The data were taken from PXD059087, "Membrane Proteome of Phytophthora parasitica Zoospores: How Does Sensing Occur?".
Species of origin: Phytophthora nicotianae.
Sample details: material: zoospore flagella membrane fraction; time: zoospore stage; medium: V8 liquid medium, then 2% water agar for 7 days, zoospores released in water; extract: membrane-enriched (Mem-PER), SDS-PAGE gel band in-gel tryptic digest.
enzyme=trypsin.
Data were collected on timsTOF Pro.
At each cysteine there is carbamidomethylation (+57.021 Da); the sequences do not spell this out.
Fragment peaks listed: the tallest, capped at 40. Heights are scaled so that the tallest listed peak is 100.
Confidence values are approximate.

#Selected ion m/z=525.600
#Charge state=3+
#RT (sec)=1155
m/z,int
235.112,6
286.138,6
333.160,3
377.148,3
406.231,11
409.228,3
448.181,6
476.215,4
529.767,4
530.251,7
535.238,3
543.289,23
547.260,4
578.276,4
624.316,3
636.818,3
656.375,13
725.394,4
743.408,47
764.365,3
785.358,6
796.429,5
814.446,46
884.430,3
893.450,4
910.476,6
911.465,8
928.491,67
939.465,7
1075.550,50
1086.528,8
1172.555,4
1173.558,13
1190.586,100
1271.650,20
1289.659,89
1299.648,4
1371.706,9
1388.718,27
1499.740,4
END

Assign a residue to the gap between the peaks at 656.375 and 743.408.
It works out to 87.033, which fits serine (S) (residue mass 87.032).

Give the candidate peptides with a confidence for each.
GEVVDFNASIHTSAK (0.99)

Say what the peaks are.
- 1190.586: y_11
- 1289.659: y_12
- 928.491: y_9
- 1075.550: y_10
- 743.408: y_7
- 814.446: y_8
- 1388.718: y_13
- 543.289: y_5
- 1271.650: y_12-H2O
- 656.375: y_6
- 1173.558: y_11-NH3
- 406.231: y_4
- 1371.706: y_13-NH3
- 911.465: y_9-NH3
- 910.476: y_9-H2O
- 448.181: int. DFNA
- 286.138: b_3
- 796.429: y_8-H2O
- 1499.740: y_14-H2O
- 476.215: int. VDFN
- 1172.555: y_11-H2O
- 529.767: y_10-NH3(2+)
- 725.394: y_7-H2O
- 377.148: int. DFN
- 636.818: y_12-NH3(2+)

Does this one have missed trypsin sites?
No.